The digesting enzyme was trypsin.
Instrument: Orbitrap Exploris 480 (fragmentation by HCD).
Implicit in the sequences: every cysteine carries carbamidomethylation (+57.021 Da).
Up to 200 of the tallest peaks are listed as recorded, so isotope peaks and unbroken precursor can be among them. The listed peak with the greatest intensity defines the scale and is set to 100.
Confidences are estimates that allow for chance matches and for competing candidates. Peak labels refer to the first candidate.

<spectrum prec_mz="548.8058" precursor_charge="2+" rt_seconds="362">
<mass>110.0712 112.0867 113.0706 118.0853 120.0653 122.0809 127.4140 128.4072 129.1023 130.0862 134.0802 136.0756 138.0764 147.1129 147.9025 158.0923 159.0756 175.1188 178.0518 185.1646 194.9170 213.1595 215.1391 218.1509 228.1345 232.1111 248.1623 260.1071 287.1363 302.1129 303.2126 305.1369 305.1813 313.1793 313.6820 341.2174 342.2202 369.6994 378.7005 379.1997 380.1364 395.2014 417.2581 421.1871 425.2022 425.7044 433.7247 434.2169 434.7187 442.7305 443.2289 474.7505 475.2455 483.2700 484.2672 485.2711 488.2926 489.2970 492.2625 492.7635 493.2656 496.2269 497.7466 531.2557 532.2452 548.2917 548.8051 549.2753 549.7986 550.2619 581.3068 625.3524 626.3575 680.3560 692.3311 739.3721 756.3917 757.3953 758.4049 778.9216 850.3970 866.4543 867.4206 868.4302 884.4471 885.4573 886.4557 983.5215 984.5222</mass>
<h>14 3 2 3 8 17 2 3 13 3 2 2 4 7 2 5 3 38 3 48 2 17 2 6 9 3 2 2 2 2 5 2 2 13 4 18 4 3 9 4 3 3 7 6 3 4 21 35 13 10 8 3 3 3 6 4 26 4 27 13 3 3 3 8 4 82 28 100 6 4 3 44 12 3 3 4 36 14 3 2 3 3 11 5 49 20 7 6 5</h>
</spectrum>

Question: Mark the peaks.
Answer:
175.12,y1
303.21,y2
417.26,y3
488.29,y4
625.35,y5
313.18,y5++
756.39,y6
378.70,y6++
884.45,y7
442.73,y7++
983.52,y8
492.26,y8++
213.16,b2
341.22,b3
680.36,b6
158.09,y1-NH3
739.37,y6-NH3
867.42,y7-NH3
434.22,y7-NH3++
185.16,a2
548.81,p++
228.13,internal-VQ
232.11,internal-QM-CO
260.11,internal-QM
110.07,immonium H
112.09,immonium R-NH3
313.68,y5++ 13C
342.22,b3 13C
379.20,y6++ 13C
434.72,y7-NH3++ 13C
443.23,y7++ 13C
489.30,y4 13C
492.76,y8++ 13C
493.27,y8++ 13C2
626.36,y5 13C
757.40,y6 13C
758.40,y6 13C2
868.43,y7-NH3 13C
885.46,y7 13C
886.46,y7 13C2
984.52,y8 13C

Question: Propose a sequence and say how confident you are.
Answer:
#1 IVQMHANKR (confident, 99%)

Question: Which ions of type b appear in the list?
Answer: b2, b3 and b6.

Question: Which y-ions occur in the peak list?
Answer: y1, y2, y3, y4, y5, y6, y7 and y8.

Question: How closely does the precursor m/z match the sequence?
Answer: The deviation from the calculated m/z of 548.8058 is -0.1 ppm.